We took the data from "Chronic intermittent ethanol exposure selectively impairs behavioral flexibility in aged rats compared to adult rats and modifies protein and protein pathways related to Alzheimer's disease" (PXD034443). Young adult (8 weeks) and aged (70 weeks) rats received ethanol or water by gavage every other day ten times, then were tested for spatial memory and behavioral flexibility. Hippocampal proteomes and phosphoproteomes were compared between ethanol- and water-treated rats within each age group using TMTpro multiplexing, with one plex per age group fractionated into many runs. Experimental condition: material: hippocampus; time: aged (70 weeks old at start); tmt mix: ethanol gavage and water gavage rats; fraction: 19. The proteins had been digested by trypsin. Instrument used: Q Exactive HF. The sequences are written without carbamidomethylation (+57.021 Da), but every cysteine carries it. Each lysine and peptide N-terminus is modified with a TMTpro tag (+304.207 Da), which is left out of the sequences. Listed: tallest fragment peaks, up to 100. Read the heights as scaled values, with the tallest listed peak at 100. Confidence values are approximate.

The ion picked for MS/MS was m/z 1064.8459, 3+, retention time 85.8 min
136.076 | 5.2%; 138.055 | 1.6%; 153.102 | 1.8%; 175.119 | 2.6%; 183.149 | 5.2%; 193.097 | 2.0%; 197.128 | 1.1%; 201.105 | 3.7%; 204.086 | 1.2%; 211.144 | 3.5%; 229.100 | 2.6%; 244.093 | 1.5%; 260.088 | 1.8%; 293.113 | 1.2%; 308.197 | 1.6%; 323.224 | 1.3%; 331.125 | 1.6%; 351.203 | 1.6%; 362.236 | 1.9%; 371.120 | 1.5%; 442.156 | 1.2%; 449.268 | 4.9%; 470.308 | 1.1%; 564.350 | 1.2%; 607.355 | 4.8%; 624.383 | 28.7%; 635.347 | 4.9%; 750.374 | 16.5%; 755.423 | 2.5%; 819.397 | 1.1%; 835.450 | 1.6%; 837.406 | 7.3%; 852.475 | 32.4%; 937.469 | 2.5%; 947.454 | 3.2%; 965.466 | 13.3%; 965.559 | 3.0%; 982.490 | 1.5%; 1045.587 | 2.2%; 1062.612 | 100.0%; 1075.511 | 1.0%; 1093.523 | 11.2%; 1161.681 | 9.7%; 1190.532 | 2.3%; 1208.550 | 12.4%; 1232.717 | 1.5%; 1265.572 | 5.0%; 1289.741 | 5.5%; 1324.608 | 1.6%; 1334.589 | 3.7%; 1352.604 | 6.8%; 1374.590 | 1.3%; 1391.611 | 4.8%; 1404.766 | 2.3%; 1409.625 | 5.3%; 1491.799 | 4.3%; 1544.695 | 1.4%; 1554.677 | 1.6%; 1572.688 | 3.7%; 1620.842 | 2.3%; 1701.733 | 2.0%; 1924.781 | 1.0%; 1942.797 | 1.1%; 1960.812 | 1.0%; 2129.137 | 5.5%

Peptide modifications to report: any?
No.

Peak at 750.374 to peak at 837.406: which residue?
Taking the difference yields 87.032, in agreement with serine (S), residue mass 87.032.

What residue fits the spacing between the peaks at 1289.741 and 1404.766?
Difference 115.025, in line with aspartate (D) (residue mass 115.027).

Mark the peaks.
175.119  y(1)
470.308  y(4)
624.383  y(6)
755.423  y(7)
852.475  y(8)
965.559  y(9)
1062.612  y(10)
1161.681  y(11)
1232.717  y(12)
1289.741  y(13)
1404.766  y(14)
1491.799  y(15)
1620.842  y(16)
362.236  b(1)
449.268  b(2)
635.347  b(3)
750.374  b(4)
837.406  b(5)
965.466  b(6)
1093.523  b(7)
1208.550  b(8)
1265.572  b(9)
1352.604  b(10)
1409.625  b(11)
1572.688  b(12)
1701.733  b(13)
1960.812  b(16)
835.450  y(8)-NH3
1045.587  y(10)-NH3
819.397  b(5)-H2O
947.454  b(6)-H2O
1075.511  b(7)-H2O
1190.532  b(8)-H2O
1334.589  b(10)-H2O
1391.611  b(11)-H2O
1554.677  b(12)-H2O
1942.797  b(16)-H2O
607.355  a(3)
937.469  a(6)
1324.608  a(10)
1544.695  a(12)
183.149  internal PL-CO
197.128  internal VP
201.105  internal PM-CO
211.144  internal PL
229.100  internal PM
244.093  internal QD
260.088  internal DGS
293.113  internal YE
308.197  internal PLP
331.125  internal DSQ
351.203  internal PGPV
136.076  imm. Y

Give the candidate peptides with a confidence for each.
GSWDSQQDGSGYESDGAVPLPMPGPVVR (confidence 99%)

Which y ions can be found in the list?
y1, y4, y6, y7, y8, y9, y10, y11, y12, y13, y14, y15 and y16.

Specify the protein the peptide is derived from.
Rho GTPase-activating protein 39 (Arhgap39, A6HSD4), residues 569 to 596.

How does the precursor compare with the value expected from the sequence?
From the calculated m/z, 1064.8458, an error of +0.1 ppm follows.

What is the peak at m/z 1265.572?
m/z 1265.572 = b(9); the first 9 residues (GSWDSQQDG), charge 1+.